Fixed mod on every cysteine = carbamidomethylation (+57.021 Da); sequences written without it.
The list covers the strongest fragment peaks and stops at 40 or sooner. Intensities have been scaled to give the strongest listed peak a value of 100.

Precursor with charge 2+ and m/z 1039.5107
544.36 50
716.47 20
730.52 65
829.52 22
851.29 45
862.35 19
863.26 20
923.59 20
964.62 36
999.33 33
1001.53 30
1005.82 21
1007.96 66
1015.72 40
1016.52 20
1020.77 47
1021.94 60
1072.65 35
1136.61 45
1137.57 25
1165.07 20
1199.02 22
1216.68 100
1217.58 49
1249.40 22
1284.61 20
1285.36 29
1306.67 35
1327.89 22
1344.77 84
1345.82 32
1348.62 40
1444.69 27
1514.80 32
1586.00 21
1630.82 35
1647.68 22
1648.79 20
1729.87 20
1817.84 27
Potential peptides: {"M(ox)NSSGAAVQGSGWVWLGLNK": "very strong, 99%"}
Calculated mass: 2077.0051 Da | Mass error: +0.8 ppm | Share of listed intensity explained: 51% | Bonds covered: 12 of 19 | Protein's organism: Ceratopteris richardii | Residues whose order the peaks leave open: M1-S3, S4-G5, A7-V8, G10-S11, G17-L18, N19-K20
Identified fragments:
544.36 → y5
716.47 → b8-H2O
730.52 → y6
829.52 → y7
862.35 → b9
1015.72 → y8
1072.65 → y9
1216.68 → y11
1217.58 → y11 M+1
1249.40 → b13
1344.77 → y12
1345.82 → y12 M+1
1348.62 → b14
1514.80 → y14
1586.00 → y15
1647.68 → b16
1648.79 → b16 M+1
1729.87 → y17
1817.84 → b18

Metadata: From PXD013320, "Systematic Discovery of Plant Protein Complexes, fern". The sample derives from Ceratopteris richardii. Digestion protease: trypsin. Acquisition was done on Orbitrap Fusion. Low-resolution MS/MS; allow 0.5 m/z on fragment masses.